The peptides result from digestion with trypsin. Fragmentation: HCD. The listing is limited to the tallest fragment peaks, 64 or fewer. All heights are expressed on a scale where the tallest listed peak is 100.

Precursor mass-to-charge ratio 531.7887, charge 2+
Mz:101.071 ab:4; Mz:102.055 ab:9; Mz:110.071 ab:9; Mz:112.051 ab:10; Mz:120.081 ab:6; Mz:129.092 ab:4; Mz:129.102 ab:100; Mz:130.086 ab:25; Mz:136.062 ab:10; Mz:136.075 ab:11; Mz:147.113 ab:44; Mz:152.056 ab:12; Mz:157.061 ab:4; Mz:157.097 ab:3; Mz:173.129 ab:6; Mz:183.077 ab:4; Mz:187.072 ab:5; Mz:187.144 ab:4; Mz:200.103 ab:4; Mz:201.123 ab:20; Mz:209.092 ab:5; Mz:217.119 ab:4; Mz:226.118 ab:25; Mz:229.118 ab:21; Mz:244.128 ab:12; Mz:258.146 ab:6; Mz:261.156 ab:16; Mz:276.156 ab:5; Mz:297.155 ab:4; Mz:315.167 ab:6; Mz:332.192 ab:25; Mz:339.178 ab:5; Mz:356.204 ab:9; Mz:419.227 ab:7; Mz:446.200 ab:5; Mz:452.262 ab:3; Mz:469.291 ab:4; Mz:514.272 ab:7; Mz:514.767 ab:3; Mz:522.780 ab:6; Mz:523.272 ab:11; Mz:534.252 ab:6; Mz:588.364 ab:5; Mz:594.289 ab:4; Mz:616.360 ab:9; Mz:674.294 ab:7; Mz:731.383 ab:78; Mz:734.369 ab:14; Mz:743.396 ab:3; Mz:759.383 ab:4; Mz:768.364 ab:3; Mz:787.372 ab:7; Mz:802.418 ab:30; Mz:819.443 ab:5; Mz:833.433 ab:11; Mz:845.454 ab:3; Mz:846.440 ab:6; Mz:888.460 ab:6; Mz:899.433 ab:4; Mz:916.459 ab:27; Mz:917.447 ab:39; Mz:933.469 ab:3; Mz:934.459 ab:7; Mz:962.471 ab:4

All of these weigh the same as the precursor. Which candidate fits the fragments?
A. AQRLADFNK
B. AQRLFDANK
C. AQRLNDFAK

Option B, AQRLFDANK.

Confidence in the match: 0.99
Annotated peaks: y1-H2O = 129.102; b6 = 731.383; y1 = 147.113; b7 = 802.418; b8 = 916.459; y3 = 332.192; y1-NH3 = 130.086; y2 = 261.156; y2-NH3 = 244.128; precursor-NH3^2+ = 523.272; b3 = 356.204; b5 = 616.360; imm(F) = 120.081; y7-NH3 = 846.440; y3-NH3 = 315.167; precursor-H2O^2+ = 522.780; b3-NH3 = 339.178; a5 = 588.364; internal-DA = 187.072; y5 = 594.289; b4 = 469.291; imm(Q) = 101.071; b2-NH3 = 183.077; b2 = 200.103; b8-NH3 = 899.433; y7-H2O = 845.454; b4-NH3 = 452.262